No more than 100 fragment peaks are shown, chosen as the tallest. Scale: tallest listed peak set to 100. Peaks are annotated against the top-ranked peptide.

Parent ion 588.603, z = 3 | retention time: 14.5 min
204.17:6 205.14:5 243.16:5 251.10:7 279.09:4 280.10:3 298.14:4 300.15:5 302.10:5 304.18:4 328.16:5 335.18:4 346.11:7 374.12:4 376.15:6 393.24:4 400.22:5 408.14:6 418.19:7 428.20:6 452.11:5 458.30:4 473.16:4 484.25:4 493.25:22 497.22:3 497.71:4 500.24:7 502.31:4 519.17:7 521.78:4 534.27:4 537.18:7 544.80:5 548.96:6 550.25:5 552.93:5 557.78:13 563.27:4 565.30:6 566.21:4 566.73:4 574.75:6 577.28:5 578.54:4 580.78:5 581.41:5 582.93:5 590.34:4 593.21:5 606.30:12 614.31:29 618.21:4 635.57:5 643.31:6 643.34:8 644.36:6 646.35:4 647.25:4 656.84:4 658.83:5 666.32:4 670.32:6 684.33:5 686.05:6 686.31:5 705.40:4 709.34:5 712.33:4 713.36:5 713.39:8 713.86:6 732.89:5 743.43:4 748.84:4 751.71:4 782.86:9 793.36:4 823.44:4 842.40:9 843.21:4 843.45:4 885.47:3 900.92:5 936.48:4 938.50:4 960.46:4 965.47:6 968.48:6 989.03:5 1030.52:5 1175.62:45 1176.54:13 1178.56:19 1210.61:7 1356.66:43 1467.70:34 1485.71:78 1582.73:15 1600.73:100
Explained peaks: 643.34 = y5; 400.22 = y6^2 +R; 493.25 = y8^2 +GE; 557.78 = y9^2 +E; 614.31 = y10^2 +L; 1356.66 = y11 +E; 1485.71 = y12 +E; 1600.73 = y13 +D; 408.14 = b3 +YDE; 537.18 = b4 +E; 304.18 = y2-H2O; 968.48 = y8-NH3; 484.25 = y8-H2O^2; 1210.61 = y10-NH3; 670.32 = y11-NH3^2; 1467.70 = y12-H2O; 1582.73 = y13-H2O; 519.17 = b4-H2O; 251.10 = a2; 582.93 = precursor-NH3^3; 374.12 = DEE internal
Peptide matches:
- YDEELEGERPHSFR | firm
Mods: none | Molecular formula: C76H110N22O27 | Theoretical neutral mass: 1762.7911 Da | Source protein: U4/U6.U5 tri-snRNP-associated protein 1 (Sart1, Q9Z315) | Protein positions: 337-350 | Stretches of unproven order: G7-E8, P10-R14

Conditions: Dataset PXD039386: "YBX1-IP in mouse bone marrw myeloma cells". The specimen is from Mus musculus. Sample details: material: bone marrow myeloma cells; treatment: immunoprecipitation with anti-YBX1 antibody; extract: YBX1 immunoprecipitate, in-gel trypsin digest. Peptides were produced with trypsin as the protease. The mass spectrometer used was Q Exactive HF, with CID as the fragmentation method.